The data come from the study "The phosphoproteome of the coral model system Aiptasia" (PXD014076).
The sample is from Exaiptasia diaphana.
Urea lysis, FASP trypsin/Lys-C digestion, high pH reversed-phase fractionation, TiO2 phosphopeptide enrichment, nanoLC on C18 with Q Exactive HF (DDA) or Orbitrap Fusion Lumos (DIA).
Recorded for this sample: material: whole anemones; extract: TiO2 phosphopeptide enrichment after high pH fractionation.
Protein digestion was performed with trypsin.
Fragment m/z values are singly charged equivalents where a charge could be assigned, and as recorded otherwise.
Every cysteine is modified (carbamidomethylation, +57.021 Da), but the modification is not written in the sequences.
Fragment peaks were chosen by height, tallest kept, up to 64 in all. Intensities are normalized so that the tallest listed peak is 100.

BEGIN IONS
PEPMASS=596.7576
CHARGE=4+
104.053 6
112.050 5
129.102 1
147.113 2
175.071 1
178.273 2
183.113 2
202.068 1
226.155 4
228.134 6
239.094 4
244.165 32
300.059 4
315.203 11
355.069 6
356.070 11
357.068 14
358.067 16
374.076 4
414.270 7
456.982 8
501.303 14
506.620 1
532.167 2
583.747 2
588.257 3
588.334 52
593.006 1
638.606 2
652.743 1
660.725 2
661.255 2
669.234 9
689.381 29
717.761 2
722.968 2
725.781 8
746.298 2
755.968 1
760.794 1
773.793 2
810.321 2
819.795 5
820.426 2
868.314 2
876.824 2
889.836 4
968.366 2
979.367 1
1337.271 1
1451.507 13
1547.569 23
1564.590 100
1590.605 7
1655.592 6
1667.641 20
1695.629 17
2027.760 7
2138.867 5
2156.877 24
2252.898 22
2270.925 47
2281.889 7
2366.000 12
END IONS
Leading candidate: INNEDLNNNNQENMTSSVAPK and a calcium ion in place of two protons (+37.947 Da), position not fixed by the fragments 0.90
Peak assignments:
147.113: y1+
244.165: y2+
315.203: y3+
414.270: y4+
501.303: y5+
588.334: y6+
689.381: y7+
820.426: y8+
2156.877: y19+
2270.925: y20+
228.134: b2+
1564.590: b13+
1695.629: b14+
129.102: y1-H2O+
226.155: y2-H2O+
2138.867: y19-H2O+
2252.898: y20-H2O+
1547.569: b13-NH3+
1667.641: a14+
175.071: internal SS
104.053: immonium M